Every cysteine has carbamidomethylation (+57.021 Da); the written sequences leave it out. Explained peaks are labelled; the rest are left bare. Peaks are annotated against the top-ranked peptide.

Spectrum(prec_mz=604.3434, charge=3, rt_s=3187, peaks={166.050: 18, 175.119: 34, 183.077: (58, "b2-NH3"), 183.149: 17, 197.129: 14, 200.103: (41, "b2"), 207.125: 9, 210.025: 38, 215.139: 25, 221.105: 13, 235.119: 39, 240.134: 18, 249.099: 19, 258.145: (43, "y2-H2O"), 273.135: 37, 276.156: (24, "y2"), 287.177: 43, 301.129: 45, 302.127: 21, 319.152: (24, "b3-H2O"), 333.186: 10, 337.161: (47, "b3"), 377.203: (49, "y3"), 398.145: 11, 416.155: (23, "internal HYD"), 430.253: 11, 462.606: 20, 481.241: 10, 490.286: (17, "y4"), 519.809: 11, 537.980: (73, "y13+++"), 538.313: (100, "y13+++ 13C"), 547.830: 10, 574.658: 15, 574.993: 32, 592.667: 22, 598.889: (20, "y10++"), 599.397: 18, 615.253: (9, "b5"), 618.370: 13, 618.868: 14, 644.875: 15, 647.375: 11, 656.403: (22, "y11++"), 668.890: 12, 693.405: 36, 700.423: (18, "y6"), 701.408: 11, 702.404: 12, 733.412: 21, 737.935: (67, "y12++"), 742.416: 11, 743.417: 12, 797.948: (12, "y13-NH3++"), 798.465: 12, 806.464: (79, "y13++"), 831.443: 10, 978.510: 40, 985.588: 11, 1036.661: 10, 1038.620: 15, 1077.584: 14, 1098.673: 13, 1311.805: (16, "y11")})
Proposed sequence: AQHYDVIRKPIITEK
Estimated confidence: firm, 99%
Molecular formula: C82H135N23O23
Mass error: -1.0 ppm
Backbone bonds with an ion: 8 of 14
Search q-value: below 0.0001
Protein: Large ribosomal subunit protein uL23 (rplW, Q5LLU8)
Protein positions: 5-19
Organism: Ruegeria pomeroyi
Precursor neutral mass: 1810.008 Da
Order not fixed by the main ion series: A1-Q2, V6-K9, P10-I11, E14-K15

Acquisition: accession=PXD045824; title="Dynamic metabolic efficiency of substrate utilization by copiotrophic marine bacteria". Species in the dataset: Alteromonas macleodii and Ruegeria pomeroyi DSS-3. Proteins were digested with trypsin. The instrument used was Orbitrap Fusion.